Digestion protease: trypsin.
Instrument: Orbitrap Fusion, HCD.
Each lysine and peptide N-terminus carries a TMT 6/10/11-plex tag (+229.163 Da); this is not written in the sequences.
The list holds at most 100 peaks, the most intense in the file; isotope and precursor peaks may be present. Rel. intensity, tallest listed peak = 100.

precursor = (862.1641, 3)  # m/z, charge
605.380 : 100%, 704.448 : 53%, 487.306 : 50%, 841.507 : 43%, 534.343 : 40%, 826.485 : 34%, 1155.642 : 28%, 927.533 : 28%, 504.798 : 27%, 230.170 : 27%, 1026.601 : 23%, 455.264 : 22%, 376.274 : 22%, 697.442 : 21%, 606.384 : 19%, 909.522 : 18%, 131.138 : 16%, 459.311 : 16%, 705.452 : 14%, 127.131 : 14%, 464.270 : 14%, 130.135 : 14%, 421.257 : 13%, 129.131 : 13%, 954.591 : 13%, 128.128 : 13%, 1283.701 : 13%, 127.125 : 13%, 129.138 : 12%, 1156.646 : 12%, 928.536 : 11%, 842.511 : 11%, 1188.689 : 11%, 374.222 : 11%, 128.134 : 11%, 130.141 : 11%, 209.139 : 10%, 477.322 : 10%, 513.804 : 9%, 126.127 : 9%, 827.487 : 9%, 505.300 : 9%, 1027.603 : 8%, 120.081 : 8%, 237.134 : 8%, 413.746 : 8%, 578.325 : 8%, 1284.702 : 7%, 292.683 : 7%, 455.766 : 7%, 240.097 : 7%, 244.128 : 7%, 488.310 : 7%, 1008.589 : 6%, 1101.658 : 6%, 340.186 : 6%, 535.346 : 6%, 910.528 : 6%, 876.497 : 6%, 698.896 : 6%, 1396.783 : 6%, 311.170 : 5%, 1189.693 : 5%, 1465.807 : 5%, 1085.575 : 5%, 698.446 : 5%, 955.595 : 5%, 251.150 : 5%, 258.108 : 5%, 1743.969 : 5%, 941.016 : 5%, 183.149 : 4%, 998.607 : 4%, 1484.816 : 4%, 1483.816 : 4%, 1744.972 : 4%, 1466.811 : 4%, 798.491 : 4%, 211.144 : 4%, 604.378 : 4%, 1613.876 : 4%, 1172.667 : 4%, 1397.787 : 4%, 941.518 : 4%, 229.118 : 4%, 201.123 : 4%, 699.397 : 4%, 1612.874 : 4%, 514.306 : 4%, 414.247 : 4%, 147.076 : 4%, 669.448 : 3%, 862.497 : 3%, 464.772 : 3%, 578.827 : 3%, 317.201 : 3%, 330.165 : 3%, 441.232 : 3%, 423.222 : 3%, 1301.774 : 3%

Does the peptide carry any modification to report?
No, none.

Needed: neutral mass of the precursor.
2583.470 Da, i.e. (m/z − 1.00728) × 3.

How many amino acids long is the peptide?
Residues: 20.

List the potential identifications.
SGLPLETVEQLSFIHVAGTK
Match confidence: confident, 99%
Competing matches: nothing close

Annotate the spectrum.
376.274 → y1
477.322 → y2
534.343 → y3
605.380 → y4
704.448 → y5
841.507 → y6
421.257 → y6^2+
954.591 → y7
1101.658 → y8
1188.689 → y9
1301.774 → y10
317.201 → b1
374.222 → b2
487.306 → b3
697.442 → b5
826.485 → b6
927.533 → b7
1026.601 → b8
1155.642 → b9
1283.701 → b10
1396.783 → b11
1483.816 → b12
1743.969 → b14
941.016 → b15^2+
909.522 → b7-H2O
1008.589 → b8-H2O
1465.807 → b12-H2O
1612.874 → b13-H2O
459.311 → a3
669.448 → a5
798.491 → a6
998.607 → a8
183.149 → internal LP-CO
201.123 → internal TV
209.139 → internal HV-CO
211.144 → internal LP
229.118 → internal VE
237.134 → internal HV
240.097 → internal EQ-H2O
251.150 → internal IH
258.108 → internal EQ
330.165 → internal ETV
340.186 → internal PLE
441.232 → internal PLET
120.081 → F immonium
230.170 → intact tag
126.127 → reporter ion
127.125 → reporter ion
127.131 → reporter ion
128.128 → reporter ion
128.134 → reporter ion
129.131 → reporter ion
129.138 → reporter ion
130.135 → reporter ion
130.141 → reporter ion
131.138 → reporter ion
488.310 → b3 isotope
535.346 → y3 isotope
606.384 → y4 isotope
698.446 → b5 isotope
705.452 → y5 isotope
827.487 → b6 isotope
842.511 → y6 isotope
910.528 → b7-H2O isotope
928.536 → b7 isotope
941.518 → b15^2+ isotope
955.595 → y7 isotope
1027.603 → b8 isotope
1156.646 → b9 isotope
1189.693 → y9 isotope
1284.702 → b10 isotope
1397.787 → b11 isotope
1466.811 → b12-H2O isotope
1484.816 → b12 isotope
1613.876 → b13-H2O isotope
1744.972 → b14 isotope

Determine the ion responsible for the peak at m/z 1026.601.
The peak at m/z 1026.601 is the ion b8, which here means the first 8 residues (SGLPLETV), charge 1+.

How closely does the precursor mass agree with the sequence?
Calculated m/z 862.1632 implies an error of +1.0 ppm.

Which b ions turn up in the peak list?
b1, b2, b3, b5, b6, b7, b8, b9, b10, b11, b12, b14 and b15.